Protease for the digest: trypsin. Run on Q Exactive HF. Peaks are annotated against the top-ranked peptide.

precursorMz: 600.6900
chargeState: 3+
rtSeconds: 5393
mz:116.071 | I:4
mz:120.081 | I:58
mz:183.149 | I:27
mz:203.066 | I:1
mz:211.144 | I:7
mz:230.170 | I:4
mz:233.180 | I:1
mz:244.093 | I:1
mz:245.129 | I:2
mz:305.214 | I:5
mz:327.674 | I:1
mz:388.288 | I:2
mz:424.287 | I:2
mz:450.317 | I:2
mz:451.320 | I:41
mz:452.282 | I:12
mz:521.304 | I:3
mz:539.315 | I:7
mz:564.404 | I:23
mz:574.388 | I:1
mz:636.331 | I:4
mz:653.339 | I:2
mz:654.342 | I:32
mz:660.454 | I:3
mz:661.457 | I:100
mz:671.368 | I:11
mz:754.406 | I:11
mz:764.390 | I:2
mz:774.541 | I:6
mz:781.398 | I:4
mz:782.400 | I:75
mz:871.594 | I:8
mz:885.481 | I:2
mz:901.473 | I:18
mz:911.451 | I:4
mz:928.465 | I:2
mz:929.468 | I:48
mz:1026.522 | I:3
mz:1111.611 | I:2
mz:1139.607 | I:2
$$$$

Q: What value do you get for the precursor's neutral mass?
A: 1799.048 Da; that is (m/z − 1.00728) times 3.

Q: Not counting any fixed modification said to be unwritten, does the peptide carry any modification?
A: Yes, it is modified: a TMTpro tag on the N-terminus and a TMTpro tag on K10.

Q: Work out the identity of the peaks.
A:
- 451.320: y1 +K[TMTpro]
- 564.404: y2 +L
- 661.457: y3 +P
- 774.541: y4 +L
- 871.594: y5 +P
- 452.282: b1 +[TMTpro]-F
- 539.315: b2 +S
- 654.342: b3 +D
- 782.400: b4 +Q
- 929.468: b5 +F
- 1026.522: b6 +P
- 1139.607: b7 +L
- 521.304: b2-18
- 636.331: b3-18
- 764.390: b4-18
- 911.451: b5-18
- 424.287: a1
- 754.406: a4
- 901.473: a5
- 1111.611: a7
- 183.149: internal PL-28
- 203.066: internal SD
- 211.144: internal PL
- 244.093: internal DQ
- 245.129: internal FP
- 120.081: immonium F
- 305.214: intact tag

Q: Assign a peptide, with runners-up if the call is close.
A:
1. [TMTpro]-FSDQFPLPLK[TMTpro] (prob. 0.99)

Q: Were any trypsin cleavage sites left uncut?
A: No missed sites.

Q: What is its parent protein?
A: Transportin-1 (Tnpo1, F1LQP9), residues 858 to 867.

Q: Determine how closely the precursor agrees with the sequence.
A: Computed m/z 600.6899, giving +0.2 ppm error.